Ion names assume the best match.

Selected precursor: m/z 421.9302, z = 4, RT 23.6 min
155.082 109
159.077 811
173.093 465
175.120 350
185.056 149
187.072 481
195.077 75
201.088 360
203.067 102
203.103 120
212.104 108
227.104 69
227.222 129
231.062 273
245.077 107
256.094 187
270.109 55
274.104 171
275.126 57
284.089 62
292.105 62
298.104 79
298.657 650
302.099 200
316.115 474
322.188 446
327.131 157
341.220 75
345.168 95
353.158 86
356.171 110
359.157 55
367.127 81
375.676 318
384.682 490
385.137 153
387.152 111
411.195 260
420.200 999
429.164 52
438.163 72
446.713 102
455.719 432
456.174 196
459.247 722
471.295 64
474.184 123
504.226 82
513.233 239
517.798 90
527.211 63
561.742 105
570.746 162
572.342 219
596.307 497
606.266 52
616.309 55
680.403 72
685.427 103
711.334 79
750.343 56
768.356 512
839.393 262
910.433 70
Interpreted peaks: 175.120 (y1 +R) | 322.188 (y2 +F) | 459.247 (y3 +H) | 596.307 (y4 +H) | 298.657 (y4^2) | 711.334 (y5 +D) | 356.171 (y5^2) | 768.356 (y6 +G) | 384.682 (y6^2) | 839.393 (y7 +A) | 420.200 (y7^2) | 910.433 (y8 +A) | 455.719 (y8^2) | 513.233 (y9^2 +D) | 570.746 (y10^2 +D) | 606.266 (y11^2 +A) | 201.088 (b2 +AE) | 316.115 (b3 +D) | 387.152 (b4 +A) | 474.184 (b5 +S) | 750.343 (y6-H2O) | 375.676 (y6-H2O^2) | 411.195 (y7-H2O^2) | 446.713 (y8-H2O^2) | 504.226 (y9-H2O^2) | 561.742 (y10-H2O^2) | 298.104 (b3-H2O) | 456.174 (b5-H2O) | 527.211 (b6-H2O) | 173.093 (a2) | 359.157 (a4) | 159.077 (AS internal) | 187.072 (DA internal) | 203.067 (DD-CO internal) | 231.062 (DD internal) | 245.077 (ED internal) | 256.094 (DAS-H2O internal) | 274.104 (DAS internal) | 275.126 (HH internal) | 302.099 (ADD internal)
Shortlist:
#1 AEDASADDAAGDHHFR (confidence 99%)
Modifications: none
Formula: C68H97N23O28
Theoretical neutral mass: 1683.6873 Da
Error: +2.6 ppm
Matched intensity: 83%
Species: Danio rerio
Measured neutral mass: 1683.692 Da

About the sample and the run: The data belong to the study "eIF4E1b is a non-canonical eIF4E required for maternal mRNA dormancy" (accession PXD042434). The sample under study is from Danio rerio. Peptides were generated by digestion with trypsin. Fragmented by HCD.